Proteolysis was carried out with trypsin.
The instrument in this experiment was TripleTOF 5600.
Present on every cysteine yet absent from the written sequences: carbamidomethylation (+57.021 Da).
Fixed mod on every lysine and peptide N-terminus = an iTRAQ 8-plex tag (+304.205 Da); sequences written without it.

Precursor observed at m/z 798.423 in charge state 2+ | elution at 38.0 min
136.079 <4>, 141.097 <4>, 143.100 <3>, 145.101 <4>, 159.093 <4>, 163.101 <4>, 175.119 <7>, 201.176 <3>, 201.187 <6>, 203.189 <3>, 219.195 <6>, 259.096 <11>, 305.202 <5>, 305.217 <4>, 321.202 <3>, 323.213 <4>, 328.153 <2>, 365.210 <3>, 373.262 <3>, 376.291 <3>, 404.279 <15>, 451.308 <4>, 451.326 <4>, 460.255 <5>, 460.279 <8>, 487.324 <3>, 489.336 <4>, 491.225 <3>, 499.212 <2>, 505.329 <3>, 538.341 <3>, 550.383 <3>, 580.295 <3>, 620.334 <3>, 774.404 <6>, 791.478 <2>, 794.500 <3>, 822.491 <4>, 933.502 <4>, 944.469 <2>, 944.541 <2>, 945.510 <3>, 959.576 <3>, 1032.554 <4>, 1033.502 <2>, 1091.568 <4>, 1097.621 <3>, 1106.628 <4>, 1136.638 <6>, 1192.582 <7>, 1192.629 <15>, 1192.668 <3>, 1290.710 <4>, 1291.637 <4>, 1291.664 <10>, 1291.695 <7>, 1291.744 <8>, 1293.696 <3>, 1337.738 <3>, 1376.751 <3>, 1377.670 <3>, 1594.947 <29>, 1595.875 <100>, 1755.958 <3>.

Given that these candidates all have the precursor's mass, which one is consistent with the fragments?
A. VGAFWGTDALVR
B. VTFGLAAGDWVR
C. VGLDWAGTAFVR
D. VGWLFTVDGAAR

Pick B, VTFGLAAGDWVR. The b and y ion matches total 3 for A, 10 for B, 3 for C and 3 for D.

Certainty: almost certain, 99%
Assigned peaks:
imm. W: 159.093
y1: 175.119
tag ion: 305.217
a1: 376.291
b1: 404.279
y3: 460.255
b2-H2O: 487.324
b2: 505.329
y7: 774.404
a5: 794.500
b5: 822.491
y9: 944.469
y10: 1091.568
b9: 1136.638
y11: 1192.629
p: 1595.875